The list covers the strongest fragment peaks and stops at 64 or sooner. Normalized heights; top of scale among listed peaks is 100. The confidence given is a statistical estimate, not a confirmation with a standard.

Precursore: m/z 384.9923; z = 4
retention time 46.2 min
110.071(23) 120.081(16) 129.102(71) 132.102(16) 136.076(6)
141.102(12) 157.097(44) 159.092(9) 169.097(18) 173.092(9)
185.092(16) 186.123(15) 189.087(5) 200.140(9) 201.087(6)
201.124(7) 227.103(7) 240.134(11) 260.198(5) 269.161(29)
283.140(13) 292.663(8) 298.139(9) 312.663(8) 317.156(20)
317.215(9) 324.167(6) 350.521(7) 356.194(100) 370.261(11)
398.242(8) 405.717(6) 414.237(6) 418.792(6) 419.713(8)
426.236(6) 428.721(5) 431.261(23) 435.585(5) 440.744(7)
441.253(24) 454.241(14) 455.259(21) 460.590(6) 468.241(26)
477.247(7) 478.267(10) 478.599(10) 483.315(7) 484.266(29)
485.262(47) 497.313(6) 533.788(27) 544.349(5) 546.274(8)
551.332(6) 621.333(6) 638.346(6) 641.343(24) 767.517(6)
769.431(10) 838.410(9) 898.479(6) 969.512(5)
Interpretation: AKAVGKVIPELNGKL (prob. 0.45) or AKAVGKVLPELNGKL (prob. 0.45)
The I/L forms fit the peaks equally well.
Observed mass: 1535.940 Da
Fragment assignments (best match): 431.261: y4, 132.102: y1, 317.215: y3, 200.140: b2, 767.517: b8, 414.237: y4-NH3, 497.313: b10^2, 544.349: y5, 260.198: y2

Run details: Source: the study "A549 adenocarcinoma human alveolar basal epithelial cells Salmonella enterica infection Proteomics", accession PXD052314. Organisms in this study: Escherichia coli and Homo sapiens. Prep note: protease digestion skipped. Instrument: Orbitrap Exploris 480, HCD.